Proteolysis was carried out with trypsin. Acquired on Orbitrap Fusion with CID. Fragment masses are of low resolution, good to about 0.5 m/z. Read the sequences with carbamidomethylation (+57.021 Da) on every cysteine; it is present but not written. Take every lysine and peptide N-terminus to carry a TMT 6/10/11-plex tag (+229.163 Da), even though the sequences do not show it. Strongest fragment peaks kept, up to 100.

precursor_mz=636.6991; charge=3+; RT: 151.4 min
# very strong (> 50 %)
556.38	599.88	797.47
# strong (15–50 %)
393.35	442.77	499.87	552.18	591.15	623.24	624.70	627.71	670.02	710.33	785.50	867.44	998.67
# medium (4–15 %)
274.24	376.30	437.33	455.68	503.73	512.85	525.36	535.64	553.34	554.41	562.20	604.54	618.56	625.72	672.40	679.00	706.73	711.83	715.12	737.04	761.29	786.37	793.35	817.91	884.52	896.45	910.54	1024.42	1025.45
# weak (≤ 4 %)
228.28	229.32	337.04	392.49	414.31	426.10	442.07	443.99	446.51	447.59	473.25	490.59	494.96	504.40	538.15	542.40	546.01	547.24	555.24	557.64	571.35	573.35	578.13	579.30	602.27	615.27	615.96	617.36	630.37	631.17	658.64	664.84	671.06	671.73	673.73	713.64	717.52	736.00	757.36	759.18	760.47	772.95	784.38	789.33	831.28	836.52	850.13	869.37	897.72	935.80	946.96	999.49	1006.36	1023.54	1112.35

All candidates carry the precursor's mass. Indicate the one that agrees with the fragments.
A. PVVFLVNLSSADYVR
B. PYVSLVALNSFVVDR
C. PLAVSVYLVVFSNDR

Answer: A
Matched ions (b and y): 18 for A, 4 for B and 4 for C.

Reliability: confident, 99%
Explained peaks: 274.24 (y2); 393.35 (b5 2+); 442.77 (b6 2+); 455.68 (y8 2+); 499.87 (b7 2+); 525.36 (b3); 552.18 (y4); 556.38 (b8 2+); 562.20 (y10 2+); 599.88 (b9 2+); 618.56 (y11 2+); 623.24 (y5); 670.02 (b11-H2O 2+); 672.40 (b4); 710.33 (y6); 785.50 (b5); 786.37 (b5 isotope); 797.47 (y7); 817.91 (b13 2+); 867.44 (b14 2+); 884.52 (b6); 998.67 (b7); 999.49 (b7 isotope); 1024.42 (y9); 1025.45 (y9 isotope)